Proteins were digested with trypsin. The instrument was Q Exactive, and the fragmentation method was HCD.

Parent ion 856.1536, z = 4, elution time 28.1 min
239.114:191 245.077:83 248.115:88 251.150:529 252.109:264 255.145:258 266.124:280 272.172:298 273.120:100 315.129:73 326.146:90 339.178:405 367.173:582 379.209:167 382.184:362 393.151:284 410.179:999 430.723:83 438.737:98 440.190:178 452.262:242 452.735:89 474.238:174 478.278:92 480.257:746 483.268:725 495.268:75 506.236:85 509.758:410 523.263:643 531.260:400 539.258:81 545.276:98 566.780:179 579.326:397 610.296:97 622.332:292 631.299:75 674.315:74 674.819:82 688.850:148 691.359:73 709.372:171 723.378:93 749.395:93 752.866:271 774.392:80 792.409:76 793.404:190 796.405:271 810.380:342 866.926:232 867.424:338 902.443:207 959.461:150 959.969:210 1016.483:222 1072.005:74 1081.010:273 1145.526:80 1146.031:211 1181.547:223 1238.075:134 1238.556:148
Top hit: (+43.01)-TGAHLVSTHNAEENNALDEFTQWSSRPNPR
Confidence: 0.85
Competing matches: none of these (prob. 0.15)
PTMs: carbamylation on the N-terminus; Molecular formula: C144H217N47O51; Monoisotopic mass: 3420.5832 Da; Bonds covered: 17 of 29; Order not shown by the fragments: T1-A3, T8-H9, E19-R26, P27-N28, P29-R30
Interpreted peaks: 239.11 [int. TH], 245.08 [int. DE], 251.15 [int. HL], 252.11 [int. HN], 255.15 [y2-NH3], 266.12 [int. GAH], 272.17 [y2], 273.12 [b3], 315.13 [int. NAE], 326.15 [int. STH], 379.21 [int. GAHL], 382.18 [a4], 410.18 [b4], 440.19 [int. STHN], 474.24 [b9(2+)], 483.27 [y4], 495.27 [a5], 523.26 [b5], 531.26 [b10(2+)], 566.78 [b11(2+)], 622.33 [b6], 631.30 [b12(2+)], 691.36 [b7-H2O], 709.37 [b7], 752.87 [y12(2+)], 792.41 [b8-H2O], 796.41 [y7-NH3], 810.38 [y13(2+)], 866.93 [y14(2+)], 867.42 [y14(2+) 13C], 902.44 [y15(2+)], 959.46 [y16(2+)], 959.97 [y16(2+) 13C], 1016.48 [y17(2+)], 1072.01 [y18-H2O(2+)], 1081.01 [y18(2+)], 1145.53 [y19(2+)], 1146.03 [y19(2+) 13C], 1238.08 [y21(2+)]